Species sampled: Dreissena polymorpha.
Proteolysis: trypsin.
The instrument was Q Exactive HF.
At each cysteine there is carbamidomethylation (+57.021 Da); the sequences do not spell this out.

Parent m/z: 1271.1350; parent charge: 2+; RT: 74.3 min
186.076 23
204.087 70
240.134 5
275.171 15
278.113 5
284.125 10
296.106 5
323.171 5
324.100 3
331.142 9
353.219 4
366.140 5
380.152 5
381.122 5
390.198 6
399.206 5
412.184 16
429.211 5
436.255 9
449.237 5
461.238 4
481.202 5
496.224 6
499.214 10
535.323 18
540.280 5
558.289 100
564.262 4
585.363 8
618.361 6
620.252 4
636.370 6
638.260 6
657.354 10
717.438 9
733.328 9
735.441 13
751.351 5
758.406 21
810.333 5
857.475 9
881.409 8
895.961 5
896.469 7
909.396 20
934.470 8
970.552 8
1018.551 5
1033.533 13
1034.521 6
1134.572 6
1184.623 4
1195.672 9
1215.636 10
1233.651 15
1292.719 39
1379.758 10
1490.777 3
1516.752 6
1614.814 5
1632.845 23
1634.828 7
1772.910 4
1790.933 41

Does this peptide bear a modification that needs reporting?
Yes, record deamidation on N22.

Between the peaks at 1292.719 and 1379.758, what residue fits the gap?
Observed 87.039, residue mass 87.032, matched to serine (S).

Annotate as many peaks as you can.
ion	m/z
y3	275.171
y4	390.198
y5	461.238
y6	558.289
y7	657.354
y8	758.406
y9	857.475
y10	970.552
y12	1195.672
y13	1292.719
y14	1379.758
y18	1790.933
y18²⁺	895.961
b3	331.142
b6	638.260
b7	751.351
y15-NH3	1490.777
y18-H2O	1772.910
b6-H2O	620.252
b7-H2O	733.328
int. PGE	284.125
int. CY-CO	296.106
int. PPQ	323.171
int. CY	324.100
int. CYG	381.122
int. PGEQ	412.184
int. PPQL	436.255
int. PGEQS	499.214
int. PPQLV	535.323
int. PPQLVT	636.370
y18²⁺ iso1	896.469

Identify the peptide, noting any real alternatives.
GLCYGSLPGEQSPPQLVTVPAN[Deamidated]GAK
Probability correct: 99%